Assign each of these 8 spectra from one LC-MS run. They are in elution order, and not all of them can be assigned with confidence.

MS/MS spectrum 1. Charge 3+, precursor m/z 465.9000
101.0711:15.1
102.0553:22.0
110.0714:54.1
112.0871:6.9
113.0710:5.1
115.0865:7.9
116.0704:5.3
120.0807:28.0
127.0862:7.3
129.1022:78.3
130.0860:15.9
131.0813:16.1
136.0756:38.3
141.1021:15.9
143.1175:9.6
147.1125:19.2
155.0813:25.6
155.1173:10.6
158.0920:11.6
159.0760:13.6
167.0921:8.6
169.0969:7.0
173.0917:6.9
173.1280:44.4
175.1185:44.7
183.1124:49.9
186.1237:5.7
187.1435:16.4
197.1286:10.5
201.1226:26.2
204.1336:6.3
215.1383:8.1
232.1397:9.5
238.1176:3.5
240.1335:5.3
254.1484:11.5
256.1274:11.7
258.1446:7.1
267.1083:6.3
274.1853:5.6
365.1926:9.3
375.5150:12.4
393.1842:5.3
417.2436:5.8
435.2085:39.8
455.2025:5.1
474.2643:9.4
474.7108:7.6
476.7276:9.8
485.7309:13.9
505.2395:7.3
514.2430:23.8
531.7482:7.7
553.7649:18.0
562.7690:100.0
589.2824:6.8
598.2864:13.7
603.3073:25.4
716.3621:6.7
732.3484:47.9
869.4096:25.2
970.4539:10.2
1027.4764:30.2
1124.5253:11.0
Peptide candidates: {"LSAPGTHEE[Carbamidomethyl]LER": "tentative", "LSAPGTHEELE[Carbamidomethyl]R": "speculative"}
Peak assignments, taking the likeliest candidate: 102.0553 [imm. E]; 110.0714 [imm. H]; 112.0871 [imm. R-NH3]; 127.0862 [internal-PG-CO]; 131.0813 [internal-SA-CO]; 141.1021 [internal-AP-CO]; 155.0813 [internal-PG]; 158.0920 [y1-NH3]; 159.0760 [internal-SA]; 169.0969 [internal-AP]; 173.1280 [a2]; 175.1185 [y1]; 183.1124 [b2-H2O]; 201.1226 [b2]; 238.1176 [internal-SAP-H2O]; 254.1484 [b3-H2O]; 256.1274 [internal-SAP]; 267.1083 [internal-HE]; 375.5150 [y9+++]; 393.1842 [internal-PGTH]; 417.2436 [y3]; 435.2085 [y6++]; 476.7276 [y7-H2O++]; 485.7309 [y7++]; 505.2395 [y8-H2O++]; 514.2430 [y8++]; 553.7649 [y9-H2O++]; 562.7690 [y9++]; 589.2824 [y10-H2O++]; 598.2864 [y10++]; 603.3073 [y4]; 732.3484 [y5]; 869.4096 [y6]; 970.4539 [y7]; 1027.4764 [y8]; 1124.5253 [y9]

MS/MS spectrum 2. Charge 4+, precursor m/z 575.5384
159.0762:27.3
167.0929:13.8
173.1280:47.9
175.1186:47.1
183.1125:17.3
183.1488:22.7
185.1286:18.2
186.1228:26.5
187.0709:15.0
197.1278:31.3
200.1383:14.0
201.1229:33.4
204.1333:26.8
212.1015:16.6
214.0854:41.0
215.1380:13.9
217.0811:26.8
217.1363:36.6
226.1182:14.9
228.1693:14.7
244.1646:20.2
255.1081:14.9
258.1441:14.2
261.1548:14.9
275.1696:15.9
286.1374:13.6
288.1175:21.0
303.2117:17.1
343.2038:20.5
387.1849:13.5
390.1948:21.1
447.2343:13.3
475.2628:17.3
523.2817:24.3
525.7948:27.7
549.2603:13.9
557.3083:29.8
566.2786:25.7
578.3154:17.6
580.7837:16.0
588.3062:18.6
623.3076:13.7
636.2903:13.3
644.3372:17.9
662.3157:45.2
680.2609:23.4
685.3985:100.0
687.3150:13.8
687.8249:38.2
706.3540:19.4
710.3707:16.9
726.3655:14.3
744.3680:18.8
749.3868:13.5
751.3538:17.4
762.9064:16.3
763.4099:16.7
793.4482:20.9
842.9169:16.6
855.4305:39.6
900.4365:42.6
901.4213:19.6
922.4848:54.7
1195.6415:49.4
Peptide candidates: {"VTDAIDC[Carbamidomethyl]GSGKPE[Carbamidomethyl]QVPLGDRK": "speculative"}
Peak assignments: 173.1280 [a2]; 183.1125 [b2-H2O]; 201.1229 [b2]; 286.1374 [internal-LGD]; 288.1175 [internal-TDA]; 303.2117 [y2]; 343.2038 [y6++]; 387.1849 [b4]; 475.2628 [y4]; 685.3985 [y6]; 762.9064 [y14++]; 763.4099 [y14++ 13C]; 842.9169 [y15++]; 900.4365 [y16++]; 1195.6415 [y10]

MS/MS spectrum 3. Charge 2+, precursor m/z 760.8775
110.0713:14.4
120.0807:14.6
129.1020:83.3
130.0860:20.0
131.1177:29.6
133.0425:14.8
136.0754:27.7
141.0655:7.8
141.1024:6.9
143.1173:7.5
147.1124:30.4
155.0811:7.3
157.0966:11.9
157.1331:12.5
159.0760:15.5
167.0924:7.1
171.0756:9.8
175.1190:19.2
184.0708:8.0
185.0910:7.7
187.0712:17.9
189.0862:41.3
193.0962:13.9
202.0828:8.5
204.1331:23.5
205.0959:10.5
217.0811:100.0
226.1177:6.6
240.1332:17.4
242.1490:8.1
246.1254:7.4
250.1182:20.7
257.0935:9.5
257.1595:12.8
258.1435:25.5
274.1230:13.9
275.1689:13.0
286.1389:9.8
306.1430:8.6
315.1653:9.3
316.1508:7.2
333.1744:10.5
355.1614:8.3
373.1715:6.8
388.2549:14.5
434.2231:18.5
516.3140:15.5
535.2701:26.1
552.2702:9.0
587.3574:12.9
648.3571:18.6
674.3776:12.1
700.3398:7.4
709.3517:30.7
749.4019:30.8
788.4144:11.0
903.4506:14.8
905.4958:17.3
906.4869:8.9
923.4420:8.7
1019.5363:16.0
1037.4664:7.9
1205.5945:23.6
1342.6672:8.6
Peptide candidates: {"SEVGENGVTLTTE[Carbamidomethyl]K": "fair"}
Peak assignments: 129.1020 [y1-H2O]; 130.0860 [y1-NH3]; 147.1124 [y1]; 189.0862 [a2]; 217.0811 [b2]; 240.1332 [internal-GVT-H2O]; 258.1435 [internal-GVT]; 286.1389 [internal-EVG]; 315.1653 [y2-H2O]; 316.1508 [b3]; 333.1744 [y2]; 355.1614 [b4-H2O]; 373.1715 [b4]; 434.2231 [y3]; 535.2701 [y4]; 648.3571 [y5]; 749.4019 [y6]; 905.4958 [y8]; 1019.5363 [y9]; 1205.5945 [y11]

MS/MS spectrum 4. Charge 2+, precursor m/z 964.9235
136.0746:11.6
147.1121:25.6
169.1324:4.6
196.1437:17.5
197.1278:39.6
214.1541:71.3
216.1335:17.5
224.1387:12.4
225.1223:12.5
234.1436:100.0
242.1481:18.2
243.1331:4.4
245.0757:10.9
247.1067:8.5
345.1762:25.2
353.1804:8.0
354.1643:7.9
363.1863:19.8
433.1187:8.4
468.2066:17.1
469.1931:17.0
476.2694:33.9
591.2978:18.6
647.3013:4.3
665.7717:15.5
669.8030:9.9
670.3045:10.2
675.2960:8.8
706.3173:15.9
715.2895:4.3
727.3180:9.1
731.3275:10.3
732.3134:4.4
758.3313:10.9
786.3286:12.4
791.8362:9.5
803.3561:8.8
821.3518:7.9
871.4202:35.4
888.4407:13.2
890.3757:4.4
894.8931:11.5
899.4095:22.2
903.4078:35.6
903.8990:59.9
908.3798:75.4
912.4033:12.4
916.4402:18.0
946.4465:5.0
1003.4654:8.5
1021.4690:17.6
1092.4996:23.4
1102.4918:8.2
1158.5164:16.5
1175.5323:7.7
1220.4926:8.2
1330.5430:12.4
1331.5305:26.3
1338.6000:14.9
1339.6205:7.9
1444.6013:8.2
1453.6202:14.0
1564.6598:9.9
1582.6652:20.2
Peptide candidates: {"QIEDYM[Carbamidomethyl]ALSDDDLESK": "fair"}
Peak assignments: 136.0746 [imm. Y]; 147.1121 [y1]; 214.1541 [a2]; 216.1335 [y2-H2O]; 224.1387 [b2-H2O]; 225.1223 [b2-NH3]; 234.1436 [y2]; 242.1481 [b2]; 243.1331 [internal-IE]; 245.0757 [internal-ED]; 345.1762 [y3-H2O]; 353.1804 [b3-H2O]; 354.1643 [b3-NH3]; 363.1863 [y3]; 433.1187 [internal-SDDD]; 468.2066 [b4-H2O]; 469.1931 [b4-NH3]; 476.2694 [y4]; 591.2978 [y5]; 706.3173 [y6]; 821.3518 [y7]; 890.3757 [b7-H2O]; 908.3798 [b7]; 1021.4690 [b8]; 1092.4996 [y10]

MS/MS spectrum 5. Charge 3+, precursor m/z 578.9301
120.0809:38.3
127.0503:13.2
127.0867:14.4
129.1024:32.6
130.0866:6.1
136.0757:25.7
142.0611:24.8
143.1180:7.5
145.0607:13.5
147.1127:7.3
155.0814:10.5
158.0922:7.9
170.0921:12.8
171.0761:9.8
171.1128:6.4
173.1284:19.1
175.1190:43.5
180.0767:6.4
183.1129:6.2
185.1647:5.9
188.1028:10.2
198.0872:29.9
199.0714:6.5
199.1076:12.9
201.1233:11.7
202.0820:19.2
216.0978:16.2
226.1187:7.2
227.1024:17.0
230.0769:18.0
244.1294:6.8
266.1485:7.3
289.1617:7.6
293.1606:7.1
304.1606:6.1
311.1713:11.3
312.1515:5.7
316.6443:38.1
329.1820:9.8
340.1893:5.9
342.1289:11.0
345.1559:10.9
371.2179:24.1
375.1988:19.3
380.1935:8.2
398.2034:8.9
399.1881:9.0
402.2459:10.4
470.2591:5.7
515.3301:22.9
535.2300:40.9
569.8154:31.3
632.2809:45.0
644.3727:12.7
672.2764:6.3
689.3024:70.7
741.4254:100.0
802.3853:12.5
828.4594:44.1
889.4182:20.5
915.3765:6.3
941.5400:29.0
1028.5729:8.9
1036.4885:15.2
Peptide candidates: {"[Carbamidomethyl]-DGPEDKFSLGPC[Carbamidomethyl]AER": "fair", "D[Carbamidomethyl]GPEDKFSLGPC[Carbamidomethyl]AER": "speculative"}
Peak assignments, taking the likeliest candidate: 120.0809 [imm. F]; 145.0607 [a1]; 158.0922 [y1-NH3]; 175.1190 [y1]; 188.1028 [y3++]; 202.0820 [a2]; 230.0769 [b2]; 304.1606 [y2]; 316.6443 [y5++]; 342.1289 [internal-PED]; 345.1559 [y6++]; 375.1988 [y3]; 535.2300 [y4]; 632.2809 [y5]; 672.2764 [y6-NH3]; 689.3024 [y6]; 802.3853 [y7]; 889.4182 [y8]; 915.3765 [b8-H2O]; 1036.4885 [y9]

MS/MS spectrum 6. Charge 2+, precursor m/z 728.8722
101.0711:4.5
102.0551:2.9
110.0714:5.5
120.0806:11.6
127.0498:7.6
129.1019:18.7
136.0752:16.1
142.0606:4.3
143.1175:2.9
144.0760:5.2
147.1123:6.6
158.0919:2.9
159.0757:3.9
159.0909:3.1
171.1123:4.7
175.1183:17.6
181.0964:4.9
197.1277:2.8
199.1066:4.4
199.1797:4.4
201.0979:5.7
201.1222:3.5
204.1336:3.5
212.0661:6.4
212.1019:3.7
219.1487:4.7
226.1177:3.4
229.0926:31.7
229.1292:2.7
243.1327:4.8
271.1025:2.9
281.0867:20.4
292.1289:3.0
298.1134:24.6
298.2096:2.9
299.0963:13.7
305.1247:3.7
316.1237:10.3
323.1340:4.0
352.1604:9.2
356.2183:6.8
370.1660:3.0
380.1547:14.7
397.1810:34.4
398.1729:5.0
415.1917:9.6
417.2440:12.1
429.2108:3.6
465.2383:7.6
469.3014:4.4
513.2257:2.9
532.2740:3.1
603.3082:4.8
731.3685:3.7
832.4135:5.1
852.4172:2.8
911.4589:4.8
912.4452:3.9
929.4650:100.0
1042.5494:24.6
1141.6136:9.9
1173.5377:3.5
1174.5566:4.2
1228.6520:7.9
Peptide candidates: {"[Carbamidomethyl]-NGSVLPTQADIER": "fair"}
Peak assignments: 101.0711 [imm. Q]; 102.0551 [imm. E]; 144.0760 [a1]; 158.0919 [y1-NH3]; 171.1123 [internal-PT-CO]; 175.1183 [y1]; 181.0964 [internal-PT-H2O]; 199.1066 [internal-PT]; 201.0979 [a2]; 212.0661 [b2-NH3]; 229.0926 [b2]; 243.1327 [internal-IE]; 298.1134 [b3-H2O]; 299.0963 [b3-NH3]; 316.1237 [b3]; 397.1810 [b4-H2O]; 415.1917 [b4]; 417.2440 [y3]; 465.2383 [y8++]; 513.2257 [internal-PTQAD]; 532.2740 [y4]; 603.3082 [y5]; 731.3685 [y6]; 832.4135 [y7]; 911.4589 [y8-H2O]; 912.4452 [y8-NH3]; 929.4650 [y8]; 1042.5494 [y9]; 1141.6136 [y10]; 1228.6520 [y11]

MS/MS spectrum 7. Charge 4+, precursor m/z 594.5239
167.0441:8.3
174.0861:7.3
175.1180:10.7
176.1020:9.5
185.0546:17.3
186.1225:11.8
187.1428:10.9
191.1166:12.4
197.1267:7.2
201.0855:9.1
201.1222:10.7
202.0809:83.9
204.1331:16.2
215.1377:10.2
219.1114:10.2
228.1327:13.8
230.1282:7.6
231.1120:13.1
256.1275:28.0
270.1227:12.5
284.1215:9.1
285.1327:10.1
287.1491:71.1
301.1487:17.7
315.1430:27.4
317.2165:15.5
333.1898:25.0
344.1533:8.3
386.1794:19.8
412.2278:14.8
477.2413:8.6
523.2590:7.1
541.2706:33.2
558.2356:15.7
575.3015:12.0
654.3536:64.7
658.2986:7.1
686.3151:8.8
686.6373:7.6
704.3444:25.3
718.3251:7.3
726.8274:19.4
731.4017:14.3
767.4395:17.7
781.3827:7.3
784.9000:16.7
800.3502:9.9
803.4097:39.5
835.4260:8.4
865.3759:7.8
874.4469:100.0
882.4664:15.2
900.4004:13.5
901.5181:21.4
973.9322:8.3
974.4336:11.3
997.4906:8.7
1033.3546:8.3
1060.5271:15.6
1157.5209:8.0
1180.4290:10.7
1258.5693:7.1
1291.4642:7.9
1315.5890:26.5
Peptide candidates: {"SNVQFAEFHGTC[Carbamidomethyl]DDILEH[Carbamidomethyl]AK": "fair"}
Peak assignments: 174.0861 [a2]; 185.0546 [b2-NH3]; 201.1222 [y2-NH3]; 202.0809 [b2]; 284.1215 [b3-NH3]; 301.1487 [b3]; 412.2278 [y3]; 523.2590 [y4-H2O]; 541.2706 [y4]; 654.3536 [y5]; 658.2986 [y11++]; 726.8274 [y12++]; 767.4395 [y6]; 882.4664 [y7]; 900.4004 [y15++]; 973.9322 [y16++]; 974.4336 [y16++ 13C]; 997.4906 [y8]; 1157.5209 [y9]; 1258.5693 [y10]; 1315.5890 [y11]

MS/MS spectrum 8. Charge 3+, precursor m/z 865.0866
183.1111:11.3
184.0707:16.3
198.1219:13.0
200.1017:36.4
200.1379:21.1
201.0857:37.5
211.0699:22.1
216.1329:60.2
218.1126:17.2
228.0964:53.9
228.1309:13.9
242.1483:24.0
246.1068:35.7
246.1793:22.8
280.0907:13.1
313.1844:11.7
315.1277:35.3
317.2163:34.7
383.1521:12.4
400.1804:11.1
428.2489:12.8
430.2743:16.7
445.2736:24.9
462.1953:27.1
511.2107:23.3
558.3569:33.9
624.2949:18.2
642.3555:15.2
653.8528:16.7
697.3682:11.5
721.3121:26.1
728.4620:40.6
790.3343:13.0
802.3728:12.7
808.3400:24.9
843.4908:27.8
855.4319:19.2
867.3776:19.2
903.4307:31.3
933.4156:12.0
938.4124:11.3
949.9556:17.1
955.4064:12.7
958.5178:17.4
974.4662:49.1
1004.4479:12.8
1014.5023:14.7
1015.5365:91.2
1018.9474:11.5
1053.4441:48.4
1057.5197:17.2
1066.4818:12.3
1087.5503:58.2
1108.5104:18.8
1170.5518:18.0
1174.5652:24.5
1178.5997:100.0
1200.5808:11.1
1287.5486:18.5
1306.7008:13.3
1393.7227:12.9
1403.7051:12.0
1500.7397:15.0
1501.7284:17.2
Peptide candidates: {"[Carbamidomethyl]-STSFSKGDADFSKYGDDGILQAVK": "fair"}
Peak assignments: 198.1219 [internal-SK-H2O]; 200.1017 [internal-QA]; 216.1329 [internal-SK]; 218.1126 [a2]; 228.0964 [b2-H2O]; 242.1483 [internal-LQ]; 246.1068 [b2]; 246.1793 [y2]; 313.1844 [internal-LQA]; 315.1277 [b3-H2O]; 317.2163 [y3]; 428.2489 [y4-NH3]; 445.2736 [y4]; 462.1953 [b4-H2O]; 558.3569 [y5]; 653.8528 [y12++]; 697.3682 [y13++]; 728.4620 [y7]; 843.4908 [y8]; 867.3776 [b8]; 938.4124 [b9]; 949.9556 [y18++]; 958.5178 [y9]; 1015.5365 [y10]; 1053.4441 [b10]; 1057.5197 [y20++]; 1066.4818 [b20-NH3++]; 1174.5652 [y22++]; 1178.5997 [y11]; 1287.5486 [b12]; 1306.7008 [y12]; 1393.7227 [y13]

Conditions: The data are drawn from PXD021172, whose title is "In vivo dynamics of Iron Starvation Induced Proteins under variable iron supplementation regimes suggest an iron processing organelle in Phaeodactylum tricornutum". Sample origin: Phaeodactylum tricornutum. The study follows the in vivo localisation of fluorescently tagged iron starvation induced proteins in the diatom Phaeodactylum tricornutum under different iron sources and iron status. A global proteomic analysis compared iron-deficient cells with iron-deficient cells exposed to the siderophore-analogue gallium-desferrichrome (Ga(III)-DFCH) to identify cellular responses to siderophores. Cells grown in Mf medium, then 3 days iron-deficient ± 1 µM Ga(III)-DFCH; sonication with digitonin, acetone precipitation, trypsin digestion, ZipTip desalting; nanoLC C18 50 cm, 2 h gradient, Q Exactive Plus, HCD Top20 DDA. Proteolytic enzyme: trypsin. Acquisition instrument: Q Exactive Plus.